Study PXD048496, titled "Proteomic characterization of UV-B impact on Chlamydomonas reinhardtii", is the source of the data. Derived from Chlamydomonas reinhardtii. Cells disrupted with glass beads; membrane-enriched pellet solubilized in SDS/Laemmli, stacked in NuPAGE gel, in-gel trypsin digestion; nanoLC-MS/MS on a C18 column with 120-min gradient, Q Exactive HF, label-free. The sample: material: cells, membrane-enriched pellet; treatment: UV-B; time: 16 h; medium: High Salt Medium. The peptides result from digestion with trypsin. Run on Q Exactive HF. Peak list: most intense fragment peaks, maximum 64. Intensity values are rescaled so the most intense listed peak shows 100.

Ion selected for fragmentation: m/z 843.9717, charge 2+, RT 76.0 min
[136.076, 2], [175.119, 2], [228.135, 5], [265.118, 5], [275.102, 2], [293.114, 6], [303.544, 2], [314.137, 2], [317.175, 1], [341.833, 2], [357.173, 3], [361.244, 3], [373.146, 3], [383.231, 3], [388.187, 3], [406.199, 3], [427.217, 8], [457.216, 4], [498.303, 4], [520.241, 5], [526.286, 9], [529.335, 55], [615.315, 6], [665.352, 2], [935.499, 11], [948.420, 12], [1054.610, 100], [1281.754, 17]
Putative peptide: EYLNLPSEIVPATLK
Match confidence: good, 90%
Could also be: none close
Formula: C78H127N17O24; Calculated monoisotopic mass: 1685.9240 Da; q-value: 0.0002; From protein: Plectin/eS10 N-terminal domain-containing protein (CHLRE_09g411100v5, A8J4Q3); Protein positions: 79-93; Protein's organism: Chlamydomonas reinhardtii; Neutral mass: 1685.929 Da; Residues the ladder does not order: E1-Y2, P6-V10, P11-A12, T13-K15
Ions assigned: 136.076 (Imm-Y), 228.135 (int LN), 265.118 (a2), 275.102 (b2-18), 293.114 (b2), 314.137 (int PSE), 361.244 (y3), 383.231 (int PATL), 388.187 (b3-18), 406.199 (b3), 427.217 (int LPSE), 520.241 (b4), 526.286 (int PSEIV), 529.335 (y5), 615.315 (b5-18), 1054.610 (y10), 1281.754 (y12)